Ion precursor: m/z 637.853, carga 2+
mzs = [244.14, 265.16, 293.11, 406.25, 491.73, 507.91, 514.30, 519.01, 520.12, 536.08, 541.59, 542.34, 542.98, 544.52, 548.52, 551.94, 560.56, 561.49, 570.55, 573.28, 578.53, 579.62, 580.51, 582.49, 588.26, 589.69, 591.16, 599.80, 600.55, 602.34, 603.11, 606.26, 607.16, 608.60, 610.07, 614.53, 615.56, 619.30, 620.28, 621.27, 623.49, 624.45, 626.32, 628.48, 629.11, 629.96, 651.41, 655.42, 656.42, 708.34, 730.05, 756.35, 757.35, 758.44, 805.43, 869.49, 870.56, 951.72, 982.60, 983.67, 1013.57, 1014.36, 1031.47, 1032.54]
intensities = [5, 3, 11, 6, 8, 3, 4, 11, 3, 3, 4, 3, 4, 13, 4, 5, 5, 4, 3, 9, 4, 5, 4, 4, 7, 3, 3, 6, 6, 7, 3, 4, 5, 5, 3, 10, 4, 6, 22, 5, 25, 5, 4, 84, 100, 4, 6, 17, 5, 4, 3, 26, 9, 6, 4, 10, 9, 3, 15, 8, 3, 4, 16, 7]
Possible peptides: {"YEILTP[Oxidation]NAIPK": 0.45, "something else": 0.55}
Measured neutral mass: 1273.691 Da
Assignments: 244.14 [y2] | 265.16 [a2] | 293.11 [b2] | 406.25 [b3] | 491.73 [y9++] | 542.34 [y5] | 602.34 [b5-H2O] | 620.28 [b5] | 621.27 [b5 isotope] | 629.11 [prec-H2O++] | 655.42 [y6] | 656.42 [y6 isotope] | 756.35 [y7] | 757.35 [y7 isotope] | 869.49 [y8] | 982.60 [y9] | 983.67 [y9 isotope] | 1013.57 [b9-H2O] | 1031.47 [b9] | 1032.54 [b9 isotope]

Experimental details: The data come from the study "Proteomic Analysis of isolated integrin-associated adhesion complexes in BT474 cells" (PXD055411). Sampled organism(s): Homo sapiens. The sample: strain: BT474; material: isolated integrin-associated adhesion complexes. The measurements were made on LTQ FT. Low-resolution MS/MS; allow 0.5 m/z on fragment masses.